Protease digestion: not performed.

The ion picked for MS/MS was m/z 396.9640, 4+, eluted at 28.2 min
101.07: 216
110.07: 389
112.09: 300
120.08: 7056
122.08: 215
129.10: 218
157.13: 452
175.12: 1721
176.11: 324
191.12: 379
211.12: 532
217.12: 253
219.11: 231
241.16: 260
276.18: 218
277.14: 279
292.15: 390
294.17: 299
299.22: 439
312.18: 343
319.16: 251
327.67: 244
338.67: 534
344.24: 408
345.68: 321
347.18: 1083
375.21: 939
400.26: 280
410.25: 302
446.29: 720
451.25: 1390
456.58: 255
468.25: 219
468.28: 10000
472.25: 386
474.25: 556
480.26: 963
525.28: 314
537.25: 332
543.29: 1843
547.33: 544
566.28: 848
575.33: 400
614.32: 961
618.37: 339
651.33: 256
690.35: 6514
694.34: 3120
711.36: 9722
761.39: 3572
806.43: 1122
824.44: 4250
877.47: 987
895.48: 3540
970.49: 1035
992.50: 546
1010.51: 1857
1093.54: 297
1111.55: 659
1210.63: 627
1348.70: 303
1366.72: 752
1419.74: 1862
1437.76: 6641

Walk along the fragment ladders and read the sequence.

The precursor at m/z 396.9640, charge 4+, has a neutral mass of 1583.827 Da.

y ions, from the C-terminus, starting at water plus a proton (19.018):
y1 175.12: +156.10 = R
y3 468.28: +293.16 = a gap that may be H + R (this step gives no order)
y ion 711.36: +243.08 = a gap that may be D + Q, or E + N (this step gives no order)
y ion 824.44: +113.08 = L/I
y ion 895.48: +71.04 = A
y ion 1010.51: +115.03 = D
y ion 1111.55: +101.04 = T
y ion 1210.63: +99.08 = V
y ion 1366.72: +156.09 = R
y ion 1437.76: +71.04 = A
Step from the last y ion to MH+: 147.07 = F

b series, reading in from the N-terminus, initial value a proton (1.007):
b2 219.11: +218.10 = a gap that may be A + F (this step gives no order)
b3 375.21: +156.10 = R
b5 575.33: +200.12 = a gap that may be L/I + S, or T + V (this step gives no order)
b6 690.35: +115.02 = D
b7 761.39: +71.04 = A

Combined: FARVTDAL<243.08><293.16>R. These steps give only the mass of each gap. L is written for L/I.

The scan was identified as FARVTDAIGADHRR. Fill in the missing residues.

243.08 = GAD (calculated 243.086)
293.16 = HR (calculated 293.160)
Its calculated mass is 1583.828 Da, and the precursor gives 1583.827.

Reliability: 99%
Interpreted peaks:
y(3): 468.28
y(6): 711.36
imm F: 120.08
y(13): 1437.76
b(6): 690.35
y(7): 824.44
b(7): 761.39
y(8): 895.48
y(6)-NH3: 694.34
y(9): 1010.51
y(1): 175.12
y(3)-NH3: 451.25
y(7)-H2O: 806.43
y(6)-H2O++: 347.18
y(8)-H2O: 877.47
b(3): 375.21
y(4)-NH3: 566.28
y(12): 1366.72
y(10): 1111.55
y(11): 1210.63
y(9)-H2O: 992.50
a(5): 547.33
b(5): 575.33
y(4)++: 292.15
imm H: 110.07
int. RVTD: 472.25
a(2): 191.12
b(6)++: 345.68
y(12)-H2O: 1348.70
imm R-NH3: 112.09
int. HR: 294.17
y(10)-H2O: 1093.54
y(5)-NH3++: 319.16
y(5)++: 327.67
b(2): 219.11